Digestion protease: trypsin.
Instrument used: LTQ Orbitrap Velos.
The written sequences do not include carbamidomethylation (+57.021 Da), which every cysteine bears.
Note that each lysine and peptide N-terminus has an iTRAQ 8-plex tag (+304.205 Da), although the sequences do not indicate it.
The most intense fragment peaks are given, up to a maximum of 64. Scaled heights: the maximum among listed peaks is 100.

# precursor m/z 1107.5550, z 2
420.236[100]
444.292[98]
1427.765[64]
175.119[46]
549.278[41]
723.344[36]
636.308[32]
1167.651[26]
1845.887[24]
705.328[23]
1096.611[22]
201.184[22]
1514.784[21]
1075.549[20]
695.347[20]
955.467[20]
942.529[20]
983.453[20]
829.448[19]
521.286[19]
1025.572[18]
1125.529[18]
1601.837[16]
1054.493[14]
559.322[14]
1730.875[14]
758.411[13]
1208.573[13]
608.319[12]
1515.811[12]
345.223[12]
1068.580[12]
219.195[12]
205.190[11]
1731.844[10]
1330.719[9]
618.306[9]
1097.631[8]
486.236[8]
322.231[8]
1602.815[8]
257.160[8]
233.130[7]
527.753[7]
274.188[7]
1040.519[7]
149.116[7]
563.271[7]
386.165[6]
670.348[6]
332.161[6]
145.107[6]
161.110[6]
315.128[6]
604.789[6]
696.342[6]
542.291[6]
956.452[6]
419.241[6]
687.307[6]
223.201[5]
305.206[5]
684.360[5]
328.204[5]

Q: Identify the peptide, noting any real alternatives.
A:
#1 DESSPYAAM[+15.9949]LAAQDVAVR: 99%

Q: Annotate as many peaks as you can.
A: y1 at 175.119, y2-NH3 at 257.160, y2 at 274.188, int AQD at 315.128, int PYA at 332.161, y3 at 345.223, int AAQD at 386.165, b1 at 420.236, y4 at 444.292, a2 at 521.286, y5-NH3 at 542.291, b2 at 549.278, y5 at 559.322, a3 at 608.319, b3-H2O at 618.306, b3 at 636.308, y6-NH3 at 670.348, a4 at 695.347, b4-H2O at 705.328, b4 at 723.344, y7 at 758.411, y8 at 829.448, y9 at 942.529, a6 at 955.467, b6 at 983.453, y10-CH4SO at 1025.572, b7 at 1054.493, prec-CH4SO²⁺ at 1075.549, y11-CH4SO at 1096.611, b8 at 1125.529, b9-CH4SO at 1208.573, y14-CH4SO at 1427.765, y15-CH4SO at 1514.784